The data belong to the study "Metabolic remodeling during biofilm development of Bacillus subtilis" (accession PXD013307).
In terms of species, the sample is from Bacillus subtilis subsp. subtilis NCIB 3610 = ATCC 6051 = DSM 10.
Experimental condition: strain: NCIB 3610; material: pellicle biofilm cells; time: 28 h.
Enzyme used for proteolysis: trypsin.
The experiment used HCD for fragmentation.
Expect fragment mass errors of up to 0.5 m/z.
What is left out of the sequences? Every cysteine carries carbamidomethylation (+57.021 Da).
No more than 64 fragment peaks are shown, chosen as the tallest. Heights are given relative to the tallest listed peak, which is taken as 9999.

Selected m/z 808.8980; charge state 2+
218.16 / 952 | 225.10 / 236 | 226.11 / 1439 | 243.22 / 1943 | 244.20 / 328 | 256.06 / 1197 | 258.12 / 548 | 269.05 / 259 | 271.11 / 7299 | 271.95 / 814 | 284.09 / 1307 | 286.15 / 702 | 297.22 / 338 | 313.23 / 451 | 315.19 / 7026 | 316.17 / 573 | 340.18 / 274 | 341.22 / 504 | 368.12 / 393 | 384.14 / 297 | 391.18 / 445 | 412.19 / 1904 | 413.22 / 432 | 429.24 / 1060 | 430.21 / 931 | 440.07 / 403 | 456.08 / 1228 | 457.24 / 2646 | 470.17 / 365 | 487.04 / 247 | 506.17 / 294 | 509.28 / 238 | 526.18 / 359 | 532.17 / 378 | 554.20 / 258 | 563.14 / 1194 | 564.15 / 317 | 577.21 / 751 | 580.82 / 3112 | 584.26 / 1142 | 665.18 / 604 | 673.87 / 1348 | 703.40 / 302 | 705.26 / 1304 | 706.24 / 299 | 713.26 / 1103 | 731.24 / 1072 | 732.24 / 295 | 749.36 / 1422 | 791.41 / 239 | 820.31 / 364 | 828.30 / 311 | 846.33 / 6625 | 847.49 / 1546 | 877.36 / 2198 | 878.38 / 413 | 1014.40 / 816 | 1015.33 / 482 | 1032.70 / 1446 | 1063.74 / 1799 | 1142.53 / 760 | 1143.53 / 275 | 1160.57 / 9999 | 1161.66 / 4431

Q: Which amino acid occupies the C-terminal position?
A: Residue: lysine (K).

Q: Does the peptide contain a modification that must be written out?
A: No, none.

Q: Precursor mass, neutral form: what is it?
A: Neutral mass: 1615.781 Da; formula: (m/z − 1.00728) × 2.

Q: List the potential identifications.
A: GNVWPWGDKFDPAK (very strong, 99%)

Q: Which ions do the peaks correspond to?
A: y2 218.16 | y3 315.19 | y4 430.21 | y5 577.21 | y6 705.26 | y8 877.36 | y10 1160.57 | y10++ 580.82 | y11++ 673.87 | b3 271.11 | b4 457.24 | b5 554.20 | y3-H2O 297.22 | y4-H2O 412.19 | y10-H2O 1142.53 | a3 243.22 | a4 429.24 | a5 526.18 | y6 isotope 706.24 | y8 isotope 878.38 | y10 isotope 1161.66

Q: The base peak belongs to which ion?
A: The identity of the m/z 1160.57 peak is y10: the last 10 residues (PWGDKFDPAK), charge 1+.

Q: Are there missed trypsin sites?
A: 1, C-terminal to K9.